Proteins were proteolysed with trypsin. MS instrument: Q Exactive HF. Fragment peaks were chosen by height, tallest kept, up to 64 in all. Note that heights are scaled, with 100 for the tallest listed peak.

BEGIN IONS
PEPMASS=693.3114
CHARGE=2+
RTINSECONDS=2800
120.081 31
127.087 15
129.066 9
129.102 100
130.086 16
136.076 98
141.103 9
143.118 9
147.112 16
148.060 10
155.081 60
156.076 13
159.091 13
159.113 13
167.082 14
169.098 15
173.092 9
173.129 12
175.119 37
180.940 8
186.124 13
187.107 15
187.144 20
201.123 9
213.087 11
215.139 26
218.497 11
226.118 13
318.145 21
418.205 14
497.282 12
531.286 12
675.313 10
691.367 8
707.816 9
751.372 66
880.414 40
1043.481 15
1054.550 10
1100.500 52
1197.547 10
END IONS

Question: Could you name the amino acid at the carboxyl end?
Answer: Arginine, R.

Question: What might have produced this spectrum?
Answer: GMPGYEGYLNER - 99%

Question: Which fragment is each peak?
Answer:
175.119  y1
418.205  y3
531.286  y4
751.372  y6
880.414  y7
1043.481  y8
1100.500  y9
1197.547  y10
318.145  int PGY
136.076  immonium Y

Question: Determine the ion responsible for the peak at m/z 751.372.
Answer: m/z 751.372 is due to y6, that is, the last 6 residues (GYLNER), charge 1+.

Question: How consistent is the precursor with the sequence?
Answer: The theoretical value, m/z 693.3114, yields a relative error of +0.1 ppm.

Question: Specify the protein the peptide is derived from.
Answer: Ribosome assembly protein 4 (AnigIFM63604_006391, A0A254TXL9, Aspergillus niger), residues 97 to 108; the same sequence is also encoded elsewhere (other genes: 8).